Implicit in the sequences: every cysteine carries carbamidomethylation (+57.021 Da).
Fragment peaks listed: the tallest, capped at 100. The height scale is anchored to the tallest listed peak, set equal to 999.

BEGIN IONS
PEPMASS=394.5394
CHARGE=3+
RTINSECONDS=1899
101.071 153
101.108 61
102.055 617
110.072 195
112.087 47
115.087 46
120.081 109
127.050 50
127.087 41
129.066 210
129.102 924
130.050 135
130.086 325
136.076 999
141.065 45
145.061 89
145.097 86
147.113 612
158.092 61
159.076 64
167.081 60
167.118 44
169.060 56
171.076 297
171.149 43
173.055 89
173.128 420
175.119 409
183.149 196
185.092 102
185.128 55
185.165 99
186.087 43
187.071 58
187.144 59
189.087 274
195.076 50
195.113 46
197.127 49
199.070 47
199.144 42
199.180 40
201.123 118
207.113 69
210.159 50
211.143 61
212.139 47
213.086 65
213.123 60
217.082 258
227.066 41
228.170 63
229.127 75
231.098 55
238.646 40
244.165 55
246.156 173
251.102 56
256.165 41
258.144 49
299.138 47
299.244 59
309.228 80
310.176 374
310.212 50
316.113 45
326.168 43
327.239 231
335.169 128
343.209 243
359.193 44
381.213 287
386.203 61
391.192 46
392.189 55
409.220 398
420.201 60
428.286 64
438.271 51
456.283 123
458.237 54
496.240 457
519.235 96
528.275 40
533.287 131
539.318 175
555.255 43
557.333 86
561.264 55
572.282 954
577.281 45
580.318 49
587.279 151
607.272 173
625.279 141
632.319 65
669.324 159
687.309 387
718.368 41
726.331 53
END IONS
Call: KVVETEDAYK (confidence 0.99)
Modifications: none
Chemical formula: C52H84N12O19
Explained intensity: 42%
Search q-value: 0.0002
Protein match: Ras-related protein Rab-35 (Rab35, Q6PHN9)
Protein positions: 128-137
Species: Mus musculus
Measured neutral mass: 1180.596 Da
Residues whose order the peaks leave open: K1-V2
Fragment matches: y1 147.113 | y2 310.176 | y3 381.213 | y4 496.240 | y5 625.279 | y6 726.331 | b2 228.170 | b3 327.239 | b4 456.283 | b5 557.333 | y1-H2O 129.102 | y1-NH3 130.086 | y5-H2O 607.272 | b2-H2O 210.159 | b2-NH3 211.143 | b3-H2O 309.228 | b3-NH3 310.212 | b4-H2O 438.271 | b5-H2O 539.318 | a1 101.108 | a3 299.244 | a4 428.286 | int(EDA) 316.113 | immonium E 102.055 | immonium Y 136.076

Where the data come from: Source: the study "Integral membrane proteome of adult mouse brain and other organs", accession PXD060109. The sample was obtained from Mus musculus. Sample details: genotype: wild type; material: lung; extract: integral membrane fraction (carbonate-extracted); time: adult. Proteins were cut into peptides with trypsin.